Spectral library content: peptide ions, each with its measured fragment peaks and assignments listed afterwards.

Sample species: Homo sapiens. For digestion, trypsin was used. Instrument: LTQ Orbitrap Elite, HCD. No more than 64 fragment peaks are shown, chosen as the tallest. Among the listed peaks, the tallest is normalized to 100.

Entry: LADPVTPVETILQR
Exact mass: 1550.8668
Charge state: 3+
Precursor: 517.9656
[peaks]
481.401:100.0
169.134:67.9
759.438:63.2 y6
630.395:47.9 y5
416.263:46.6 y3
197.129:41.4
175.120:35.0 y1
955.558:31.3 y8
120.081:31.1
298.177:28.8 internal-PVT
280.166:24.2 internal-PVT-H2O
140.144:23.3
235.108:23.2
529.348:21.1 y4
157.134:19.3 a2
597.326:19.1 b6
217.134:17.9
303.178:16.6 y2
858.503:16.2 y7
187.145:15.9 internal-TI-CO
692.437:15.0
741.427:15.0 y6-H2O
326.171:14.9 internal-PVE
579.315:14.8 b6-H2O
300.156:14.6 b3
185.129:13.7 b2
839.507:12.6
468.783:12.5
397.209:12.1 b4
129.103:11.6
215.139:11.3 internal-TI
213.087:11.0 internal-DP
245.129:10.9
147.113:10.3
937.549:10.3 y8-H2O
286.151:10.2 y2-NH3
234.146:9.8
496.280:9.8 b5
399.237:9.3 y3-NH3
312.156:9.1 internal-DPV
233.165:8.7
774.430:8.4
136.076:7.9
392.197:7.9
201.124:7.9 internal-VT
545.368:7.7
395.191:7.7
242.151:7.2 internal-LQ
185.093:7.1 internal-DP-CO
432.284:6.9
427.221:6.6 internal-TPVE
413.204:6.5 internal-DPVT
130.087:6.2
261.161:6.1
360.229:6.1
660.398:6.1
333.216:6.0
1056.612:5.9 y9
505.281:5.8
409.206:5.7
272.173:5.6
276.157:5.6
408.229:5.4
158.093:5.3 y1-NH3
Estimated confidence: 99%

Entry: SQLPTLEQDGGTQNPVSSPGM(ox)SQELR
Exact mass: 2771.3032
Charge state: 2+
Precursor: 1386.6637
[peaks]
869.449:100.0 y8-CH4SO
933.448:99.3 y8
216.098:91.8 b2
1239.636:85.1 y12-CH4SO
1303.634:71.1 y12
1043.514:60.3 y10-CH4SO
1107.512:55.8 y10
441.235:43.5 internal-PTLE
956.481:43.2 y9-CH4SO
1020.480:42.1 y9
329.183:31.3 b3
175.120:28.9 y1
294.182:28.7 internal-LPT-H2O
1696.831:28.1 y17-CH4SO
288.204:27.2 y2
569.299:26.2 internal-PTLEQ
1353.680:26.0 y13-CH4SO
632.338:24.7 y5
312.192:24.4 internal-LPT
1811.856:22.9 y18-CH4SO
181.098:22.4 internal-PT-H2O
684.329:21.1
199.108:17.5 internal-PT
1417.678:17.5 y13
1760.829:16.5 y17
1141.515:15.6
1875.862:12.9 y18
545.305:12.8 y4
417.247:12.7 y3
622.359:10.1 b6-H2O
527.285:10.0 b5
181.062:9.7
1142.546:9.6
509.275:9.3 b5-H2O
1939.925:9.2 y19-CH4SO
1639.807:9.0 y16-CH4SO
311.173:8.6 b3-H2O
1481.739:8.4 y14-CH4SO
243.135:8.4 internal-LE
171.113:8.3 internal-PT-CO
769.420:8.1
2068.971:8.0 y20-CH4SO
1124.497:7.9
458.263:7.8
881.401:7.7
1027.471:7.6
640.303:7.5
371.193:7.5 internal-LEQ
916.425:7.3 y8-NH3
423.225:7.3
424.146:7.3
1123.506:7.2
284.161:7.1 internal-PVS
836.393:7.1 y7
772.397:7.0 y7-CH4SO
1009.455:6.9
701.288:6.9
1337.646:6.8 b13-H2O
1582.781:6.7 y15-CH4SO
852.426:6.7
413.243:6.6
199.072:6.6 b2-NH3
552.207:6.5
554.324:6.3
Estimated confidence: 99%

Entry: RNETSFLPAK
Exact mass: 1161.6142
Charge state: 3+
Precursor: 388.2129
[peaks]
129.103:100.0 y1-H2O
147.113:91.7 y1
315.203:86.8 y3
120.081:73.3 imm. F
130.087:71.0 y1-NH3
197.129:65.7
258.146:39.5
352.199:36.1
214.101:34.3
518.229:33.0
271.152:31.4 b2
167.082:30.3
218.151:29.9 y2
400.194:29.8 b3
242.096:25.9
372.199:24.9 a3
371.176:24.8
707.349:24.5 a6
196.145:23.1
224.140:21.7
483.238:21.5
379.698:20.7
407.198:20.4
141.103:19.2
175.120:18.8
353.181:18.4
169.098:17.4
570.267:16.7 b5-H2O
276.157:16.5
240.135:16.3
588.275:15.5 b5
428.287:15.2 y4
129.066:15.0
225.124:14.0
207.113:13.5
372.124:12.0
735.343:11.5 b6
355.070:11.0
225.069:10.9
184.109:10.8
260.106:10.6
535.256:10.4
264.081:10.3
243.080:10.1
214.155:10.0
517.244:9.6
242.150:9.2
215.086:8.8
560.278:8.8 a5
233.097:8.4
233.166:8.1
254.126:8.0 b2-NH3
200.139:7.9 y2-H2O
187.108:7.9
261.091:7.7
232.112:7.1
371.138:7.1
501.244:6.6 b4
183.150:6.5
166.098:6.5
141.066:6.1
157.109:6.1
285.011:5.8
235.108:5.8
Estimated confidence: 99%

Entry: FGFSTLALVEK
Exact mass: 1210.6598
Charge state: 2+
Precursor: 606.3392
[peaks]
120.081:100.0 imm. F
205.098:11.0 b2
256.094:10.3
856.546:9.0
177.103:9.0 a2
860.512:7.6 y8
375.224:7.5 y3
258.145:7.4 y2-H2O
129.103:7.3 y1-H2O
672.433:6.8 y6
147.113:6.5 y1
276.157:6.2 y2
559.350:6.2 y5
373.209:5.4 internal-STLA
199.072:5.3
488.309:4.6 y4
743.462:4.5
136.076:4.2
773.481:4.1 y7
286.177:3.8 internal-TLA
207.113:3.6 internal-FS-CO
130.087:3.5 y1-NH3
185.129:3.4 internal-LA
175.120:3.4
171.077:3.3
855.542:3.3
262.152:3.2
486.293:3.0
1064.601:2.9 y10
284.162:2.7 internal-STL-H2O
327.168:2.6
355.162:2.5
120.124:2.5
742.458:2.4
468.288:2.2
361.161:2.2
187.145:2.1 internal-TL-CO
355.196:2.1
159.093:2.1
298.213:2.1 internal-LAL
201.124:2.1 internal-VE-CO
292.130:2.0 internal-GFS
235.110:2.0 internal-FS
215.140:2.0 internal-TL
399.261:1.8 internal-TLAL
185.166:1.8 internal-LV-CO
195.150:1.8
212.104:1.7
240.135:1.7
132.081:1.7
244.166:1.6
360.154:1.6
302.173:1.6 internal-STL
567.325:1.6
450.273:1.5
213.160:1.5 internal-LV
496.265:1.5
671.422:1.4
120.043:1.4
352.166:1.4 b3
318.147:1.4
337.190:1.3
157.134:1.3 internal-LA-CO
229.118:1.3 internal-VE
Estimated confidence: 99%